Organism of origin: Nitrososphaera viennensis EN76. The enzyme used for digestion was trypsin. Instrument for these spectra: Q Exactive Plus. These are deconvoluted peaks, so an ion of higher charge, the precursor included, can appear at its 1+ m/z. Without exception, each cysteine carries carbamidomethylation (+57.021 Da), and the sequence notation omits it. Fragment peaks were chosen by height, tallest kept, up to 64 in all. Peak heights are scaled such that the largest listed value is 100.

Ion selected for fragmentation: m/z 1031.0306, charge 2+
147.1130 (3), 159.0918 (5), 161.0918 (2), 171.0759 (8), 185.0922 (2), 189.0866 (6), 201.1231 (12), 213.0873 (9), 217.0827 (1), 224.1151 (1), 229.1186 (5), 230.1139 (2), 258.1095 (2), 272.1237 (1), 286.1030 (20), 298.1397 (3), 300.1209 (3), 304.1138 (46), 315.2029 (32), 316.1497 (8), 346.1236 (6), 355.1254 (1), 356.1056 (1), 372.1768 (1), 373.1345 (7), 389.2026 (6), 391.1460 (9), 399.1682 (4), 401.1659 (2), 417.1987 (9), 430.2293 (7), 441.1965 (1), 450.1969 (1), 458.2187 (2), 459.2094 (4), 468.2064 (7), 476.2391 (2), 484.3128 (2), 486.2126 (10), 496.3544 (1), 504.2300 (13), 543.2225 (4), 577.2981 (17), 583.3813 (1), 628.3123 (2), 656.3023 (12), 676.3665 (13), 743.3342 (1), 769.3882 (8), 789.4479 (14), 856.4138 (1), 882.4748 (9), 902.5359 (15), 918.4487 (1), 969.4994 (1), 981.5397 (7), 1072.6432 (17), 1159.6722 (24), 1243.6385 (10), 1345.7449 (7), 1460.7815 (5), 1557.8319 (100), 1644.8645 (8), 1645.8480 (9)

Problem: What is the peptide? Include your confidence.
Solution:
  STDLSPDWSGIILVFDPAK 99%

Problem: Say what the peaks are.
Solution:
- 147.1130: y1
- 159.0918: immonium W
- 161.0918: a2
- 171.0759: b2-H2O
- 185.0922: internal SP
- 189.0866: b2
- 201.1231: y2-NH3
- 213.0873: internal PD
- 217.0827: internal TD
- 229.1186: internal DL
- 286.1030: b3-H2O
- 298.1397: internal DLS-H2O
- 300.1209: internal SPD
- 304.1138: b3
- 315.2029: y3
- 316.1497: internal DLS
- 389.2026: a4
- 399.1682: internal PDW
- 417.1987: b4
- 430.2293: y4
- 504.2300: b5
- 543.2225: internal PDWSG
- 577.2981: y5
- 656.3023: internal PDWSGI
- 676.3665: y6
- 789.4479: y7
- 902.5359: y8
- 1072.6432: y10
- 1159.6722: y11
- 1345.7449: y12
- 1460.7815: y13
- 1557.8319: y14
- 1644.8645: y15

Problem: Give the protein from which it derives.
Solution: Transcription elongation factor Spt4 (rpoE'', A0A060HMY0), residues 24 to 42.

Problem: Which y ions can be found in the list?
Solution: y1, y3, y4, y5, y6, y7, y8, y10, y11, y12, y13, y14 and y15.